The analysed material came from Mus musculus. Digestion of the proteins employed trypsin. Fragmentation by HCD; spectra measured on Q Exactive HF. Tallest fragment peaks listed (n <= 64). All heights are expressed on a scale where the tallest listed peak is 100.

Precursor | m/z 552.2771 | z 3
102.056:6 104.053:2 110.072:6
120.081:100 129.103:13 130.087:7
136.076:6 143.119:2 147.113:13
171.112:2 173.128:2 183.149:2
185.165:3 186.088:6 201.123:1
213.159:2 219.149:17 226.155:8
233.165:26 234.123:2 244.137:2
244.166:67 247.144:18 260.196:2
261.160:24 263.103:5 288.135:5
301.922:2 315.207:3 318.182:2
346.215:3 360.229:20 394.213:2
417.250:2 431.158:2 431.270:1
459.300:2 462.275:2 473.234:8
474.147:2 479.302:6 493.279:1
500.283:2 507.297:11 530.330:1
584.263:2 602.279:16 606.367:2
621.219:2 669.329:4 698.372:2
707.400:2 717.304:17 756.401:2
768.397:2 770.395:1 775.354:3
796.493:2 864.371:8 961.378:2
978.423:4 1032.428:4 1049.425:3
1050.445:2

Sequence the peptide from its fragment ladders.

The 3+ precursor at m/z 552.2771 corresponds to a neutral mass of 1653.809 Da.

y series, read from the C-terminus, beginning at water plus a proton (19.018):
y1 147.113: +128.095 = K
y2 244.166: +97.053 = P
y4 473.234: +229.068 = maybe D + N; order not shown
y5 602.279: +129.045 = E
y6 717.304: +115.025 = D
y7 864.371: +147.067 = F
y8 978.423: +114.052 = N
Gap between the last y ion and the whole peptide (MH+): 676.39 = an unresolved gap

b series, N-terminal end first, starting from the mass of a proton (1.007):
b2 261.160: +260.153 = maybe F + L/I; order not shown
b3 360.229: +99.069 = V
b4 507.297: +147.068 = F
b5 606.367: +99.070 = V

From b 606.367, y 978.423 and the neutral mass: 71.03 = A

Together the steps give [gap 260.153]VFVANFDE[gap 229.068]PK, with each open stretch written as its mass.

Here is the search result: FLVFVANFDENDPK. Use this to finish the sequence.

260.153: FL, 260.152 by calculation
229.068: ND, 229.070 by calculation
The peptide's calculated mass is 1653.804 Da.

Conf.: 0.99
What each peak is: 147.113 y1 | 244.166 y2 | 473.234 y4 | 602.279 y5 | 717.304 y6 | 864.371 y7 | 978.423 y8 | 261.160 b2 | 360.229 b3 | 507.297 b4 | 606.367 b5 | 129.103 y1-H2O | 130.087 y1-NH3 | 226.155 y2-H2O | 584.263 y5-H2O | 961.378 y8-NH3 | 1032.428 y9-NH3 | 233.165 a2 | 479.302 a4 | 143.119 internal VA-CO | 171.112 internal VA | 185.165 internal LV-CO | 186.088 internal AN | 213.159 internal LV | 219.149 internal VF-CO | 247.144 internal VF | 263.103 internal FD | 318.182 internal FVA | 346.215 internal VFV | 417.250 internal VFVA | 459.300 internal LVFV | 474.147 internal DEND | 102.056 Imm-E | 120.081 Imm-F